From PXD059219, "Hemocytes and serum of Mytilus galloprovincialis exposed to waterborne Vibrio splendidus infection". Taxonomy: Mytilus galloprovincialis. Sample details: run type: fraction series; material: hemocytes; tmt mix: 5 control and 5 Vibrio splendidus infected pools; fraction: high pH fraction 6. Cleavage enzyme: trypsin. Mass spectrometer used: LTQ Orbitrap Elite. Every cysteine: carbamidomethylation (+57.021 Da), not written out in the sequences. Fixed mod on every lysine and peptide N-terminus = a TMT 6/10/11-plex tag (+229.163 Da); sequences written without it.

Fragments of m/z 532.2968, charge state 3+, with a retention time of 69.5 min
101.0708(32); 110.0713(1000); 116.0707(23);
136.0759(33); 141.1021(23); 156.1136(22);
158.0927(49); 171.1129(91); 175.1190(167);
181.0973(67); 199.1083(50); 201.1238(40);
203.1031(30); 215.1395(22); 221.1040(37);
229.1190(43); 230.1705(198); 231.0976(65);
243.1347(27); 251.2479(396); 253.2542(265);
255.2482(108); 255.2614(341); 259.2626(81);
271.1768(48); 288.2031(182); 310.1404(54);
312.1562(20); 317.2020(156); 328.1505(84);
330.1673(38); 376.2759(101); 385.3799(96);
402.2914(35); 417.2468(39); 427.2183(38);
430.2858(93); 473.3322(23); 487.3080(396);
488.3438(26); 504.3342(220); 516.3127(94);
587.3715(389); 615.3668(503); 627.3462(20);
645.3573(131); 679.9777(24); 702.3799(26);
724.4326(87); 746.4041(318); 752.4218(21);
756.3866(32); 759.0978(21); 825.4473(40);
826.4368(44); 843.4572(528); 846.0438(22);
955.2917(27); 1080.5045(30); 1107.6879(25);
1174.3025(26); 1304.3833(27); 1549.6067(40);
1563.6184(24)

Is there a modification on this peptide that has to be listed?
No.

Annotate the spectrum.
y(1) +R (175.1190); y(2) +L (288.2031); y(3) +E (417.2468); y(4) +V (516.3127); y(5) +E (645.3573); y(6) +T (746.4041); y(7) +P (843.4572); b(1) +S (317.2020); b(2) +L (430.2858); b(3) +G (487.3080); b(4) +Q (615.3668); b(5) +H (752.4218); y(1)-NH3 (158.0927); y(2)-NH3 (271.1768); y(5)-H2O (627.3462); y(7)-H2O (825.4473); y(7)-NH3 (826.4368); a(2) (402.2914); a(4) (587.3715); a(5) (724.4326); LG internal (171.1129); PT-H2O internal (181.0973); PT internal (199.1083); EV-CO internal (201.1238); TE-CO internal (203.1031); EL-CO internal (215.1395); EV internal (229.1190); TE internal (231.0976); EL internal (243.1347); PTE-H2O internal (310.1404); TEV-H2O internal (312.1562); PTE internal (328.1505); TEV internal (330.1673); PTEV internal (427.2183); Imm-Q (101.0708); Imm-H (110.0713); cleaved tag (230.1705)

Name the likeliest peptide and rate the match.
SLGQHPTEVELR
Reliability: very high

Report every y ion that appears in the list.
y1, y2, y3, y4, y5, y6 and y7.